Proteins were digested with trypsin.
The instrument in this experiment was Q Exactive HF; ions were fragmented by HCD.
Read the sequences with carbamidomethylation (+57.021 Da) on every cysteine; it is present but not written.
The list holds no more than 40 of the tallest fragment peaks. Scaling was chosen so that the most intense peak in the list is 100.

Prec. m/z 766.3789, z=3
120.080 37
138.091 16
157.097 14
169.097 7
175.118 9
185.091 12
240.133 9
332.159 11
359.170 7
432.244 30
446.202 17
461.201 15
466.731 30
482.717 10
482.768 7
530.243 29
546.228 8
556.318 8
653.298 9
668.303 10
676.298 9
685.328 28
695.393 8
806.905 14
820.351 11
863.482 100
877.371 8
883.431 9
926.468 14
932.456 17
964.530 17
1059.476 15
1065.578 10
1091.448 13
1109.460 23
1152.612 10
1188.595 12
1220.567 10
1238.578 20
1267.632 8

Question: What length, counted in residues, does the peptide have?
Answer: 22 residues long.

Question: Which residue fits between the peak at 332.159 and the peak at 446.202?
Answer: A gap of 114.043 fits asparagine (N), residue mass 114.043.

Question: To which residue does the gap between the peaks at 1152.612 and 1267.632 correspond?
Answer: A gap of 115.020 fits aspartate (D), residue mass 115.027.

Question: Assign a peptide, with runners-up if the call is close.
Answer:
- SPFNPAAPTFDSTTPANAHVVR (prob. 99%)

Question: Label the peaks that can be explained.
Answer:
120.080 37 imm F
138.091 16 none
157.097 14 a2
169.097 7 int PA
175.118 9 y1
185.091 12 b2
240.133 9 int PAA
332.159 11 b3
359.170 7 int PFN
432.244 30 y8++
446.202 17 b4
461.201 15 int PTFD
466.731 30 none
482.717 10 none
482.768 7 y9++
530.243 29 none
546.228 8 none
556.318 8 none
653.298 9 none
668.303 10 b7-NH3
676.298 9 none
685.328 28 b7
695.393 8 y6
806.905 14 y15++
820.351 11 none
863.482 100 y8
877.371 8 none
883.431 9 b9
926.468 14 y18++
932.456 17 none
964.530 17 y9
1059.476 15 none
1065.578 10 y10
1091.448 13 none
1109.460 23 none
1152.612 10 y11
1188.595 12 none
1220.567 10 none
1238.578 20 none
1267.632 8 y12

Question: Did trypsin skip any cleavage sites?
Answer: Missed sites: 0.

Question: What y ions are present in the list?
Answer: y1, y6, y8, y9, y10, y11, y12, y15 and y18.